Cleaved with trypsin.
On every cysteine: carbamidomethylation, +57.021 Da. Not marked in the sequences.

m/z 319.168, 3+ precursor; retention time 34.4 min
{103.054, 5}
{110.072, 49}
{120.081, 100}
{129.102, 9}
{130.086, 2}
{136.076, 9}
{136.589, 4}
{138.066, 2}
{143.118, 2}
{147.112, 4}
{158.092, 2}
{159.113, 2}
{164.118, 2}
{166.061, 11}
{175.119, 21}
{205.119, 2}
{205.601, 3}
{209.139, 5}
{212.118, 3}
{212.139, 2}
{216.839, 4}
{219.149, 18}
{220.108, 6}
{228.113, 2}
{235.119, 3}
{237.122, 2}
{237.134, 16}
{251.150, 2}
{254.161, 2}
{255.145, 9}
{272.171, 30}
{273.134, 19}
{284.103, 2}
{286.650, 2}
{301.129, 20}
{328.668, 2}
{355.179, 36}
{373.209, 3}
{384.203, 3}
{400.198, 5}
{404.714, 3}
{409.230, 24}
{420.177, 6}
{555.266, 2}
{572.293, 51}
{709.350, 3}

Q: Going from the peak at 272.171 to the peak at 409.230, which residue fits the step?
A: Here the gap is 137.059, a match for histidine (H) with its residue mass of 137.059.

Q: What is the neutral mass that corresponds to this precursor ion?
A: 954.482 Da, which is the difference m/z − 1.00728 multiplied by 3.

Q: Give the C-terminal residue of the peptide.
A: Arginine, i.e. R.

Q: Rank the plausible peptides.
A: FVHYHPR
Match probability: 0.99
Other possibilities: none in contention

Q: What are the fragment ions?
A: 120.081 immonium F | 572.293 y4 | 110.072 immonium H | 355.179 y5++ | 272.171 y2 | 409.230 y3 | 175.119 y1 | 301.129 internal-HY | 273.134 internal-HY-CO | 219.149 a2 | 237.134 internal-VH | 136.076 immonium Y | 255.145 y2-NH3 | 400.198 internal-VHY | 209.139 internal-VH-CO | 136.589 y2++ | 404.714 y6++ | 709.350 y5 | 235.119 internal-HP | 384.203 b3 | 158.092 y1-NH3 | 286.650 y4++ | 205.119 y3++ | 237.122 y5+++ | 555.266 y4-NH3 | 254.161 y2-H2O